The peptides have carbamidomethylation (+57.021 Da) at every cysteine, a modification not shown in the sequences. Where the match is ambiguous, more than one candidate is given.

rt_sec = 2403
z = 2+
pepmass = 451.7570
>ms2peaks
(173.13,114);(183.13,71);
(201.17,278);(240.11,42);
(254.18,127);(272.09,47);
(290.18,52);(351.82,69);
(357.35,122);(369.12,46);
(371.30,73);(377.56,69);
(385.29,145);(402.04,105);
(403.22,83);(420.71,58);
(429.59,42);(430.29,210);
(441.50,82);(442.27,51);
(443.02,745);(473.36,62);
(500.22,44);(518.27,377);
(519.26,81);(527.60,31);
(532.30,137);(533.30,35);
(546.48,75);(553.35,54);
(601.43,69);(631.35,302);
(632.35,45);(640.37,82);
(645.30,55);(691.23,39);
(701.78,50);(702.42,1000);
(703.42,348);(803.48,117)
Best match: VTAIDLDR - 95%
Modifications: none; Molecular formula: C38H67N11O14; Theoretical neutral mass: 901.4869 Da; Precursor error: +13.9 ppm; Bond coverage: 6 of 7; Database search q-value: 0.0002; Precursor neutral mass: 901.499 Da
Fragment ions:
mz,ion
290.18,y2
403.22,y3
518.27,y4
631.35,y5
702.42,y6
351.82,y6^2
803.48,y7
201.17,b2
385.29,b4
183.13,b2-H2O
254.18,b3-H2O
173.13,a2
443.02,precursor-H2O^2
519.26,y4 13C
632.35,y5 13C
703.42,y6 13C

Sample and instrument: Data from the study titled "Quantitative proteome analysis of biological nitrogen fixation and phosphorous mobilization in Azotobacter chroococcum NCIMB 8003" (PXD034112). The sample: organism: Azotobacter chroococcum; strain: NCIMB 8003; material: cells. Protease used: trypsin. Acquisition details: instrument Orbitrap Fusion, fragmentation CID. Fragment masses are of low resolution, good to about 0.5 m/z.